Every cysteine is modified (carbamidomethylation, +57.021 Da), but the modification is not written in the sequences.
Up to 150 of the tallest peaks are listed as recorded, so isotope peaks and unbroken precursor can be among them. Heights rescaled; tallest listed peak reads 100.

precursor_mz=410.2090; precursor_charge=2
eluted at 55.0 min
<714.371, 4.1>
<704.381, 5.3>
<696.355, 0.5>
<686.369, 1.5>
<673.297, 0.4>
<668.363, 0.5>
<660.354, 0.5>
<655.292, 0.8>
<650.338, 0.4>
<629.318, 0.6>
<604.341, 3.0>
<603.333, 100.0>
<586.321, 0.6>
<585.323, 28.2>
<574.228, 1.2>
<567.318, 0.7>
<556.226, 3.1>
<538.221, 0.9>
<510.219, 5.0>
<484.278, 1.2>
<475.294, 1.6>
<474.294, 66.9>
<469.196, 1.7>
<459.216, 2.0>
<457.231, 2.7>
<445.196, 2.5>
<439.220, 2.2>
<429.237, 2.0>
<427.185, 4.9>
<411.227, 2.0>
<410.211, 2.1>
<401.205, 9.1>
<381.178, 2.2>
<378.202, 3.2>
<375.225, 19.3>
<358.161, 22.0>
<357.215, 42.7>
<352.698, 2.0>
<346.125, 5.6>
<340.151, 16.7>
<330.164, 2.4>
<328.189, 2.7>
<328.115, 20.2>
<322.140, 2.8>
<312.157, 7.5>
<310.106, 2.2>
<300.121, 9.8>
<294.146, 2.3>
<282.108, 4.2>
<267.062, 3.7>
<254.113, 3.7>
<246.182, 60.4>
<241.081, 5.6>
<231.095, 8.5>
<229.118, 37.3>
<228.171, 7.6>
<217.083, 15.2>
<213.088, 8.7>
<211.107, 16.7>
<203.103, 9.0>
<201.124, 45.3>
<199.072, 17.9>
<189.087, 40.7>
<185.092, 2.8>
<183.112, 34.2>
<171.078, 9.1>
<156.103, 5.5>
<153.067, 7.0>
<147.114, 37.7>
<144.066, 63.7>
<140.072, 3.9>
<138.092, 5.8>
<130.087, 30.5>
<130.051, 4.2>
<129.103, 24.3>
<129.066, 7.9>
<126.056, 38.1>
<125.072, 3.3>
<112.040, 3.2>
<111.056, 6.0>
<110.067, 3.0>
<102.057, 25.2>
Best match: DTEVEVK, 0.99
Modified residues: none
Calculated mass: 818.4022 Da
Precursor mass error: +1.6 ppm
Explained intensity: 72%
Backbone bonds with an ion: 6 of 6
Measured neutral mass: 818.403 Da
Peak labels: y1 = 147.114, y2 = 246.182, y3 = 375.225, y4 = 474.294, y5 = 603.333, y6 = 704.381, y6++ = 352.698, b2 = 217.083, b3 = 346.125, b4 = 445.196, b5 = 574.228, b6 = 673.297, y1-H2O = 129.103, y1-NH3 = 130.087, y2-H2O = 228.171, y3-H2O = 357.215, y5-H2O = 585.323, y6-H2O = 686.369, b2-H2O = 199.072, b3-H2O = 328.115, b4-H2O = 427.185, b5-H2O = 556.226, b6-H2O = 655.292, a2 = 189.087, p-H2O++ = 401.205, p++ = 410.211, internal-EV-CO = 201.124, internal-EV-H2O = 211.107, internal-EV = 229.118, internal-TEV-H2O = 312.157, internal-VEV = 328.189, internal-TEV = 330.164, internal-EVE-H2O = 340.151, internal-EVE = 358.161, internal-EVEV = 457.231, immonium E = 102.057, y4 isotope = 475.294, y5-H2O isotope = 586.321, y5 isotope = 604.341

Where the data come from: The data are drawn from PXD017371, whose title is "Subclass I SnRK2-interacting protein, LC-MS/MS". The sample material stems from Arabidopsis thaliana. The sample: material: seedlings, GFP immunoprecipitate; extract: anti-GFP co-immunoprecipitation. Peptides were generated by digestion with trypsin. Recorded on TripleTOF 5600.